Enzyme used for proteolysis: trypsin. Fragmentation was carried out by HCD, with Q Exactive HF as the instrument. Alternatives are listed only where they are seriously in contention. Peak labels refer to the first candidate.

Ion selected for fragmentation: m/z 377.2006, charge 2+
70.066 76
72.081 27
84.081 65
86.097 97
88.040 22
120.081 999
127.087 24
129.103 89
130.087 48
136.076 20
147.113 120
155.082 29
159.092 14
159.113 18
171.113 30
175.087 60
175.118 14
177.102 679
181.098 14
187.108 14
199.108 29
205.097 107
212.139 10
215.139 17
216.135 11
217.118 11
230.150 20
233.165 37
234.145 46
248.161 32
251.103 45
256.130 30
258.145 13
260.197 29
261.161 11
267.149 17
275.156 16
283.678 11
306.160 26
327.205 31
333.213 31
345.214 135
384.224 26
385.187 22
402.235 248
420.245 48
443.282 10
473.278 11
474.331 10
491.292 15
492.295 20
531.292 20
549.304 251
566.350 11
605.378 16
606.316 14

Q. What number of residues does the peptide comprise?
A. The peptide is 7 residues long.

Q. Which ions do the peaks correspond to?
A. 147.113 -> y1 | 248.161 -> y2 | 345.214 -> y3 | 402.235 -> y4 | 549.304 -> y5 | 275.156 -> y5^2 | 205.097 -> b2 | 129.103 -> y1-H2O | 130.087 -> y1-NH3 | 230.150 -> y2-H2O | 327.205 -> y3-H2O | 384.224 -> y4-H2O | 531.292 -> y5-H2O | 177.102 -> a2 | 127.087 -> internal-GP-CO | 155.082 -> internal-GP | 171.113 -> internal-PT-CO | 181.098 -> internal-PT-H2O | 199.108 -> internal-PT | 256.130 -> internal-GPT | 70.066 -> P immonium | 84.081 -> K-NH3 immonium | 120.081 -> F immonium

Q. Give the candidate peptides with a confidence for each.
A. GFFGPTK
Confidence in the match: 99%

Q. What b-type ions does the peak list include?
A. b2.